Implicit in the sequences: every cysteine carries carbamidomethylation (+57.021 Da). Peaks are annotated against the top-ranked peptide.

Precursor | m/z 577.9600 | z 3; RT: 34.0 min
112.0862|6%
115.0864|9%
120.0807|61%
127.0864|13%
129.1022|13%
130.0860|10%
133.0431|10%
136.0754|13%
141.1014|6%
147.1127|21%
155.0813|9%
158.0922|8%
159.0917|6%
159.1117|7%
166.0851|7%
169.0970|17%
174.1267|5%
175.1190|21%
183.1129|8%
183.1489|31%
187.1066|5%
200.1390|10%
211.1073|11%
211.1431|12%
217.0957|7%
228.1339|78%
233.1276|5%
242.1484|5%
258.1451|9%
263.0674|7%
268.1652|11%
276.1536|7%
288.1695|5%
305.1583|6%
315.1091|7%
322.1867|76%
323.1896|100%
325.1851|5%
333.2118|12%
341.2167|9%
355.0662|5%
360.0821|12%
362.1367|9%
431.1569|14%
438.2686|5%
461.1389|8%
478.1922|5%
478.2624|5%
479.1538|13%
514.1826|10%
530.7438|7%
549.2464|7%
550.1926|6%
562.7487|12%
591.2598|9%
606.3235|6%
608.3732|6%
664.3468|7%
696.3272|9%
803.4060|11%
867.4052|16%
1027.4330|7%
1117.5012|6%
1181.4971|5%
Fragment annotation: 147.1127 -> y1 +K | 333.2118 -> y3 +SV | 606.3235 -> y5 +CL | 867.4052 -> y8 +GGM[+15.9949] | 1027.4330 -> y9 +C | 562.7487 -> y10^2 +P | 1181.4971 -> y11 +G | 591.2598 -> y11^2 | 696.3272 -> y13^2 +PI | 228.1339 -> b2 +IN | 341.2167 -> b3 +I | 438.2686 -> b4 +P | 608.3732 -> b6 +IG | 129.1022 -> y1-H2O | 130.0860 -> y1-NH3 | 803.4060 -> y8-CH4SO | 530.7438 -> y10-CH4SO^2 | 1117.5012 -> y11-CH4SO | 211.1073 -> b2-NH3 | 200.1390 -> a2 | 268.1652 -> int PIG | 315.1091 -> int GPC | 325.1851 -> int NIP | 133.0431 -> Imm-C(cam)
First choice: INIPIGPCGGM[+15.9949]CLSVK
Probability: 0.99
Calculated mass: 1730.8518 Da
Precursor error: +3.7 ppm
Species: Homo sapiens
Neutral mass: 1730.858 Da
Stretches of unproven order: I1-N2, G9-M11, C12-L13, S14-V15

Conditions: The sample comes from Homo sapiens. Sample details: material: urine; clinical group: healthy; extract: protein fraction (ultrafiltration retentate, digested); fraction: fraction 3-5; method: LC-MS/MS, Q Exactive. The technique used to fragment the peptides was HCD.